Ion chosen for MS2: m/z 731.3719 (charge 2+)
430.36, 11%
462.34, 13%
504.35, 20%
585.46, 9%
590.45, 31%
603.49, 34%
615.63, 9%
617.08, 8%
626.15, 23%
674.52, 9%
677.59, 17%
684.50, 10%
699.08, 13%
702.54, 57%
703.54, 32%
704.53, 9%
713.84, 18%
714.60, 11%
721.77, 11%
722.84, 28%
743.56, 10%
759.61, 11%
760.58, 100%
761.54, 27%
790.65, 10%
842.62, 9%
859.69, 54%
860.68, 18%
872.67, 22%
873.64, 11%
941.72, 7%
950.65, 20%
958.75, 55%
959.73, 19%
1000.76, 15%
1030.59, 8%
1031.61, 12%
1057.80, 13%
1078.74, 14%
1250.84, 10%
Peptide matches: {"SGEMVVVGLQNSNK": "secure"}
Modified residues: none | Elemental formula: C60H104N18O22S | Calculated monoisotopic mass: 1460.7293 Da | Cleavages seen: 7 of 13 | From protein: 6-phosphogluconolactonase (SELMODRAFT_132594, D8T5U3) | Residues: 311-324 | Organism: Selaginella moellendorffii | Precursor neutral mass: 1460.729 Da | Specificity: one end was not made by the enzyme | Residues whose order the peaks leave open: S1-M4, N11-K14
Peak assignments: 462.34 = y4, 590.45 = y5, 760.58 = y7, 859.69 = y8, 430.36 = y8++, 958.75 = y9, 1057.80 = y10, 504.35 = b5, 603.49 = b6, 702.54 = b7, 759.61 = b8, 872.67 = b9, 1000.76 = b10, 743.56 = y7-NH3, 842.62 = y8-NH3, 941.72 = y9-NH3, 585.46 = b6-H2O, 684.50 = b7-H2O, 674.52 = a7, 722.84 = precursor-H2O++, 761.54 = y7 isotope, 860.68 = y8 isotope, 873.64 = b9 isotope, 959.73 = y9 isotope

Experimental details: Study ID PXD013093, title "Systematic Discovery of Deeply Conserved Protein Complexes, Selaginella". Organism of origin: Selaginella moellendorffii. Conditions of this sample: run type: fraction series; material: green tissue; extract: native protein extract, size exclusion chromatography; fraction: SEC fraction 26. Digestion: trypsin. Measured on Orbitrap Fusion Lumos. Fragments were measured at unit resolution, so match them within 0.5 m/z.